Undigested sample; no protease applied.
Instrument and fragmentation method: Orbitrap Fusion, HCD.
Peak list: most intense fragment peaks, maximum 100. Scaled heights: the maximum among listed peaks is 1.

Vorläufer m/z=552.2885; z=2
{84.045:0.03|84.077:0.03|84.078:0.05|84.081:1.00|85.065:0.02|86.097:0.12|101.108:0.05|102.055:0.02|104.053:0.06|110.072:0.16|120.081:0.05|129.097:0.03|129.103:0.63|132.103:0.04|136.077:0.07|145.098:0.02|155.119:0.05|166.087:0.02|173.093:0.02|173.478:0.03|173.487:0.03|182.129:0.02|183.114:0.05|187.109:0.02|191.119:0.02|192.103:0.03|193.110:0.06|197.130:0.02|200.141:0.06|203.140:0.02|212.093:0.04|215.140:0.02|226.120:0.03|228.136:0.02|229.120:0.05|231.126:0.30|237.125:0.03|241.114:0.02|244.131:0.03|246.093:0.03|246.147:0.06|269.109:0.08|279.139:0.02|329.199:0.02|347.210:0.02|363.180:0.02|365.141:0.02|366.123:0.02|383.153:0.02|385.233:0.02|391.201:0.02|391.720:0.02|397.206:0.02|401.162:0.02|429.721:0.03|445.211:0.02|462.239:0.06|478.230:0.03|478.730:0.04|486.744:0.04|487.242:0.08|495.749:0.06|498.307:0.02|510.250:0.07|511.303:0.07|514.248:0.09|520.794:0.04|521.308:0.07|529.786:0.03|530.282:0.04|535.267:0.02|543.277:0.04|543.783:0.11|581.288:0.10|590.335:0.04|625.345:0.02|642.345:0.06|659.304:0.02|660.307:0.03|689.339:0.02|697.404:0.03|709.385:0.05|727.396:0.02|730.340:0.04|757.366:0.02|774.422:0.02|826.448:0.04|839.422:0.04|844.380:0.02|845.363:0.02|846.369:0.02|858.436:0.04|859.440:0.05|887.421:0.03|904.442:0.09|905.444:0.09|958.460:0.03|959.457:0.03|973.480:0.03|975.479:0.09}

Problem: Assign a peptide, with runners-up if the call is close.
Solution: KAFDKHMNL
Chance of being right: 0.99
Other candidates: none in contention

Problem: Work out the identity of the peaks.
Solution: y1 = 132.103, y2 = 246.147, y4 = 514.248, y5 = 642.345, y6 = 757.366, y7 = 904.442, y8 = 975.479, b2 = 200.141, b3 = 347.210, b4 = 462.239, b5 = 590.335, b6 = 727.396, b7 = 858.436, b7^2+ = 429.721, b8^2+ = 486.744, y2-18 = 228.136, y2-17 = 229.120, y7-17 = 887.421, y8-17 = 958.460, b2-18 = 182.129, b2-17 = 183.114, b3-18 = 329.199, b4-17 = 445.211, b6-18 = 709.385, b8-17^2+ = 478.230, a1 = 101.108, parent-17^2+ = 543.783, internal HMN = 383.153, internal FDK = 391.201, internal KHM = 397.206, imm(K-17) = 84.081, imm(L/I) = 86.097, imm(M) = 104.053, imm(H) = 110.072, imm(F) = 120.081, b7 13C = 859.440, y7 13C = 905.444, y8-17 13C = 959.457
Looks chimeric with: KLQQAQEM(+15.99)L, 2+, precursor 552.79. Ions: y2 = 279.139, b4 = 498.307, b6 = 697.404, b7 = 826.448, b8 = 973.480